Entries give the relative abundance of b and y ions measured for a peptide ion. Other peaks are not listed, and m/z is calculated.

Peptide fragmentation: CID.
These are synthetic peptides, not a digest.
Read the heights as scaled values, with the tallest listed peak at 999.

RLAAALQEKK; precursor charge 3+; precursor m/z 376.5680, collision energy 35
[483.304, 999] "b5"
[532.309, 310] "y4"
[412.267, 280] "b4"
[275.208, 250] "y2"
[596.388, 230] "b6"
[323.200, 190] "y5 2+"
[427.248, 140] "b8 2+"
[404.250, 130] "y3"
[341.230, 120] "b3"
[298.698, 110] "b6 2+"
[362.727, 110] "b7 2+"
[147.113, 100] "y1"
[358.719, 100] "y6 2+"
[645.393, 100] "y5"
[242.156, 70] "b5 2+"
[486.298, 70] "y9 2+"
[491.296, 70] "b9 2+"
[724.446, 70] "b7"
[853.489, 50] "b8"
[171.118, 30] "b3 2+"
[266.658, 30] "y4 2+"
[394.237, 30] "y7 2+"
[138.108, 20] "y2 2+"
[270.192, 20] "b2"
[429.756, 20] "y8 2+"
[716.430, 20] "y6"

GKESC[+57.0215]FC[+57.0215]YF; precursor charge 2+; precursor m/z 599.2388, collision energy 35
[570.728, 999] "y8 2+"
[1032.391, 793] "b8"
[562.229, 646] "b5"
[869.328, 602] "b7"
[329.150, 514] "y2"
[489.180, 514] "y3"
[709.297, 485] "b6"
[636.249, 411] "y4"
[516.699, 367] "b8 2+"
[883.311, 206] "y6"
[1012.354, 162] "y7"
[186.124, 132] "b2"
[796.279, 132] "y5"
[402.198, 118] "b4"
[435.168, 44] "b7 2+"
[315.166, 29] "b3"
[355.152, 29] "b6 2+"
[281.618, 15] "b5 2+"

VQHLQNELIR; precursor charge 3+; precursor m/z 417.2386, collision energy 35
[401.287, 999] "y3"
[288.203, 649] "y2"
[644.373, 440] "y5"
[530.330, 310] "y4"
[303.672, 290] "b5 2+"
[575.820, 220] "y9 2+"
[606.336, 220] "b5"
[360.693, 190] "b6 2+"
[511.791, 190] "y8 2+"
[175.119, 180] "y1"
[365.193, 140] "b3"
[322.690, 120] "y5 2+"
[425.214, 120] "b7 2+"
[481.756, 120] "b8 2+"
[478.277, 100] "b4"
[386.719, 80] "y6 2+"
[443.261, 80] "y7 2+"
[201.147, 60] "y3 2+"
[720.379, 60] "b6"
[849.421, 50] "b7"
[228.134, 40] "b2"
[239.642, 30] "b4 2+"
[183.100, 20] "b3 2+"
[265.668, 20] "y4 2+"

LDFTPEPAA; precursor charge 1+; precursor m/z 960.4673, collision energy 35
[484.240, 999] "y5"
[703.330, 859] "b6"
[871.420, 569] "b8"
[477.234, 190] "b4"
[585.288, 120] "y6"
[732.356, 110] "y7"
[574.287, 40] "b5"
[800.383, 40] "b7"
[847.383, 20] "y8"

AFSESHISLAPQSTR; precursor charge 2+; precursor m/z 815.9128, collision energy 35
[859.394, 999] "b8"
[772.431, 669] "y7"
[588.310, 609] "y5"
[659.347, 569] "y6"
[972.479, 430] "b9"
[1043.516, 370] "b10"
[1109.606, 110] "y10"
[706.860, 100] "y13 2+"
[555.307, 70] "y10 2+"
[1196.638, 60] "y11"
[486.743, 30] "b9 2+"
[598.823, 30] "y11 2+"
[780.394, 30] "y14 2+"
[363.199, 20] "y3"
[570.788, 20] "b11 2+"
[1456.707, 20] "b14"
[522.219, 10] "b5"
[663.344, 10] "y12 2+"
[1412.713, 10] "y13"

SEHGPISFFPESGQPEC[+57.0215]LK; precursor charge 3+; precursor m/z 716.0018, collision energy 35
[572.769, 999] "y10 2+"
[646.323, 909] "y5"
[1002.468, 749] "b9"
[750.841, 599] "b14 2+"
[1144.530, 350] "y10"
[831.403, 240] "y7"
[501.738, 200] "b9 2+"
[658.301, 170] "b12 2+"
[918.435, 150] "y8"
[855.400, 140] "b8"
[1000.446, 140] "b18 2+"
[614.785, 130] "b11 2+"
[621.299, 110] "b6"
[686.812, 90] "b13 2+"
[774.381, 90] "y6"
[1047.478, 70] "y9"
[323.665, 60] "y5 2+"
[550.264, 60] "b10 2+"
[763.353, 50] "y13 2+"
[943.904, 50] "b17 2+"
[420.228, 40] "y3"
[428.203, 40] "b8 2+"
[1228.563, 40] "b11"
[549.270, 30] "y4"
[863.889, 30] "b16 2+"
[965.462, 30] "y17 2+"
[411.162, 20] "b4"
[708.331, 20] "b7"
[819.895, 20] "y14 2+"
[896.932, 20] "y16 2+"
[1500.675, 20] "b14"
[254.611, 10] "b5 2+"
[260.197, 10] "y2"
[387.694, 10] "y6 2+"
[459.721, 10] "y8 2+"
[799.368, 10] "b15 2+"
[868.422, 10] "y15 2+"
[1029.983, 10] "y18 2+"
[1372.617, 10] "b13"

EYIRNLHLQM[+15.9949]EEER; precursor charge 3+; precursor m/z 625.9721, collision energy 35
[786.877, 999] "b12 2+"
[463.746, 833] "b7 2+"
[304.162, 666] "y2"
[926.484, 500] "b7"
[584.317, 444] "b9 2+"
[837.341, 389] "y6"
[520.288, 333] "b8 2+"
[562.247, 333] "y4"
[709.282, 333] "y5"
[789.425, 333] "b6"
[950.425, 333] "y7"
[475.716, 278] "y7 2+"
[851.399, 278] "b13 2+"
[544.245, 222] "y8 2+"
[657.835, 222] "b10 2+"
[722.356, 222] "b11 2+"
[792.402, 166] "y12 2+"
[433.204, 111] "y3"
[600.788, 111] "y9 2+"
[1039.568, 111] "b8"
[735.860, 55] "y11 2+"

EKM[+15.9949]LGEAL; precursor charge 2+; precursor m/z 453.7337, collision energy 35
[203.139, 999] "y2"
[389.203, 450] "y4"
[388.186, 400] "b7 2+"
[132.102, 300] "y1"
[502.287, 200] "y5"
[775.365, 200] "b7"
[649.323, 150] "y6"
[704.328, 150] "b6"
[258.145, 100] "b2"
[518.264, 100] "b4"
[332.182, 50] "y3"
[405.180, 50] "b3"

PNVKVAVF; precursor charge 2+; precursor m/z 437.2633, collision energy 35
[354.724, 999] "b7 2+"
[708.440, 799] "b7"
[166.086, 628] "y1"
[662.424, 400] "y6"
[563.355, 342] "y5"
[212.103, 285] "b2"
[311.171, 228] "b3"
[609.372, 228] "b6"
[265.155, 200] "y2"
[776.466, 171] "y7"
[388.737, 114] "y7 2+"
[538.335, 86] "b5"
[269.671, 57] "b5 2+"
[305.190, 57] "b6 2+"

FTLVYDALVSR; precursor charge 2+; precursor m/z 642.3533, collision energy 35
[823.431, 999] "y7"
[922.499, 310] "y8"
[1035.583, 280] "y9"
[660.367, 250] "y6"
[461.276, 210] "b4"
[624.339, 210] "b5"
[923.487, 190] "b8"
[361.219, 150] "y3"
[262.151, 100] "y2"
[362.207, 100] "b3"
[474.303, 100] "y4"
[518.295, 100] "y9 2+"
[545.341, 100] "y5"
[1022.556, 70] "b9"
[249.123, 60] "b2"
[739.366, 40] "b6"
[810.403, 40] "b7"
[568.819, 20] "y10 2+"
[1109.588, 20] "b10"
[412.219, 10] "y7 2+"
[1136.631, 10] "y10"

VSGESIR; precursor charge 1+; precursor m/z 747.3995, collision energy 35
[375.235, 999] "y3"
[561.299, 180] "y5"
[573.288, 90] "b6"
[288.203, 80] "y2"
[373.172, 80] "b4"
[648.331, 70] "y6"
[460.204, 60] "b5"
[504.278, 50] "y4"
[244.129, 20] "b3"

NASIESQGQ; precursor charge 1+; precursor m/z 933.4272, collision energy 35
[730.337, 999] "b7"
[787.358, 819] "b8"
[548.231, 669] "y5"
[748.347, 509] "y7"
[419.188, 370] "y4"
[661.315, 370] "y6"
[515.246, 330] "b5"
[602.278, 180] "b6"
[332.156, 150] "y3"
[819.384, 150] "y8"
[386.203, 40] "b4"
[273.119, 20] "b3"

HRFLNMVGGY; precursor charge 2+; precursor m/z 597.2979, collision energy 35
[506.761, 999] "b9 2+"
[449.739, 649] "b7 2+"
[478.250, 559] "b8 2+"
[898.472, 470] "b7"
[400.205, 400] "b6 2+"
[799.403, 370] "b6"
[554.320, 210] "b4"
[668.363, 210] "b5"
[441.236, 140] "b3"
[334.685, 120] "b5 2+"
[395.193, 110] "y4"
[526.233, 100] "y5"
[294.167, 90] "b2"
[296.124, 90] "y3"
[900.428, 90] "y8"
[182.081, 70] "y1"
[239.103, 70] "y2"
[955.493, 70] "b8"
[1012.515, 70] "b9"
[640.276, 60] "y6"
[1056.530, 50] "y9"
[753.360, 20] "y7"
[528.768, 10] "y9 2+"

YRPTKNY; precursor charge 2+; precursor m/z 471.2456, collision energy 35
[646.367, 999] "b5"
[380.709, 699] "b6 2+"
[389.714, 410] "y6 2+"
[320.172, 320] "b2"
[296.124, 310] "y2"
[622.320, 270] "y5"
[323.687, 110] "b5 2+"
[518.272, 70] "b4"
[760.410, 70] "b6"
[182.081, 50] "y1"
[424.219, 40] "y3"
[778.421, 40] "y6"